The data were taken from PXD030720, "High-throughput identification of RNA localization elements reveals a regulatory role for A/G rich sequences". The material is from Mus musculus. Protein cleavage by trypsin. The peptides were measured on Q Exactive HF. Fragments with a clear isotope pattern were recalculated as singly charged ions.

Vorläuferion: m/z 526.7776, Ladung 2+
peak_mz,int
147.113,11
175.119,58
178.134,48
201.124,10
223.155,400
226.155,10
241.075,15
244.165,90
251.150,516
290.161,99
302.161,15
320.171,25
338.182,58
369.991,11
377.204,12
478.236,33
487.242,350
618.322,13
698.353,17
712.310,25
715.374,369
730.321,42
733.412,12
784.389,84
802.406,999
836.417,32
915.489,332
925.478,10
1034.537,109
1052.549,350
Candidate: HLSPSVQER
Reliability: 0.99
Calculated mass: 1051.5411 Da; Explained intensity: 78%; Cleavages seen: 5 of 8; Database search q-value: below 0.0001; Protein: Mitochondrial inner membrane m-AAA protease component AFG3L1 (Afg3l1, Q920A7); Organism: Mus musculus; Observed mass: 1051.541 Da
Peaks accounted for:
  802.406 y7
  251.150 b2
  223.155 a2
  715.374 y6
  1052.549 precursor
  915.489 y8
  784.389 y7-H2O
  338.182 b3
  175.119 y1
  320.171 b3-H2O
  698.353 y6-NH3
  618.322 y5
  201.124 LS internal